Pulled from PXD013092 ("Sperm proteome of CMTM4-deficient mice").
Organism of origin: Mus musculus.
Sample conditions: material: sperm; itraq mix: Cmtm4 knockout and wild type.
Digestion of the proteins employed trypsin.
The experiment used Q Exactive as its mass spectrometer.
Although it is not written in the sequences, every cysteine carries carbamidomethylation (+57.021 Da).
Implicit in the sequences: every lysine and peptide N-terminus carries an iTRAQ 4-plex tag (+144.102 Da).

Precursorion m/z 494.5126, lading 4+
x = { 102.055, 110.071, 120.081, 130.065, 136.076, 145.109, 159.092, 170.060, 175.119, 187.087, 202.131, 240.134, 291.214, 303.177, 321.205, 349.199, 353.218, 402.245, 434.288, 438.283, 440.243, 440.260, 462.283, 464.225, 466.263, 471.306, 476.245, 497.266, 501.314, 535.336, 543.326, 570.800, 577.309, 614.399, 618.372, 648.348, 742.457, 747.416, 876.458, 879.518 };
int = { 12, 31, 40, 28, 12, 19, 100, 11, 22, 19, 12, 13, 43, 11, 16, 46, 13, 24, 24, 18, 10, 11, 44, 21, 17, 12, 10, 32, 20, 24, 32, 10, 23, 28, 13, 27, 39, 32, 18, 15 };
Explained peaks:
  175.119 y1 +R
  303.177 y2 +Q
  402.245 y3 +V
  501.314 y4 +V
  614.399 y5 +L
  742.457 y6 +Q
  879.518 y7 +H
  440.260 y7(2+)
  202.131 b1 +G
  349.199 b2 +F
  462.283 b3 +L
  321.205 a2
  434.288 a3
  102.055 imm E
  110.071 imm H
  120.081 imm F
  159.092 imm W
  145.109 intact tag
Call: GFLWDEGFHQLVVQR
Probability: 0.99
Error: -1.0 ppm; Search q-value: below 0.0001; From protein: Mannosyl-oligosaccharide glucosidase (Mogs, Q80UM7); Residues: 444-458; Taxon: Mus musculus; Measured neutral mass: 1974.021 Da; Residues whose order the peaks leave open: W4-F8